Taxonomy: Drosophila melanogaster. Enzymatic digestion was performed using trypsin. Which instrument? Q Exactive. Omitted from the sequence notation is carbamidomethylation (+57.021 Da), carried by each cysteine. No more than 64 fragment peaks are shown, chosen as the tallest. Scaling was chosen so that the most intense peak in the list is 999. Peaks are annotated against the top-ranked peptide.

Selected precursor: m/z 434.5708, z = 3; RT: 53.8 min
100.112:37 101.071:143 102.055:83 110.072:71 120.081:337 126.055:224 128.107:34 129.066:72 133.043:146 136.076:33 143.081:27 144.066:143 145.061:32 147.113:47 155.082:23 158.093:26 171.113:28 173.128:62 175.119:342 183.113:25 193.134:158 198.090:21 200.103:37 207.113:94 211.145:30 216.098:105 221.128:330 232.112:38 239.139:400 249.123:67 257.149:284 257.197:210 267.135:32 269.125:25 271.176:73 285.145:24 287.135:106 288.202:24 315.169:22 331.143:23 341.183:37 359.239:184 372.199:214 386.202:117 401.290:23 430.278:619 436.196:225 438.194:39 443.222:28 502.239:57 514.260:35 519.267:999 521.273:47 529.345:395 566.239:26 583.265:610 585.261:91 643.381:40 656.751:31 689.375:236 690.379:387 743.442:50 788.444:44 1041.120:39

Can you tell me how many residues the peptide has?
The peptide is 14 residues long.

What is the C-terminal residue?
That is arginine (R).

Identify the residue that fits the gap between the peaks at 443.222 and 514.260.
The gap amounts to 71.038; the matching residue is alanine (A) at residue mass 71.037.

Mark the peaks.
175.119 -> y1, 288.202 -> y2, 359.239 -> y3, 430.278 -> y4, 529.345 -> y5, 689.375 -> y6, 788.444 -> y7, 129.066 -> b2, 315.169 -> b4, 443.222 -> b6, 514.260 -> b7, 158.093 -> y1-NH3, 271.176 -> y2-NH3, 101.071 -> a2, 200.103 -> int. GAA, 216.098 -> int. SGA, 287.135 -> int. SGAA, 331.143 -> int. AVC, 133.043 -> immonium C(cam)

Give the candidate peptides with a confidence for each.
1. GAVSGAAVCVAAIR, probability 98%

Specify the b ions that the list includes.
b2, b4, b6 and b7.

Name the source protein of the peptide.
Cytosol aminopeptidase (S-Lap8, Q7K5K9), residues 318 to 331.

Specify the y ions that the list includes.
y1, y2, y3, y4, y5, y6 and y7.

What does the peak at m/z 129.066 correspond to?
m/z 129.066 is labelled b2, which refers to the first 2 residues (GA), charge 1+.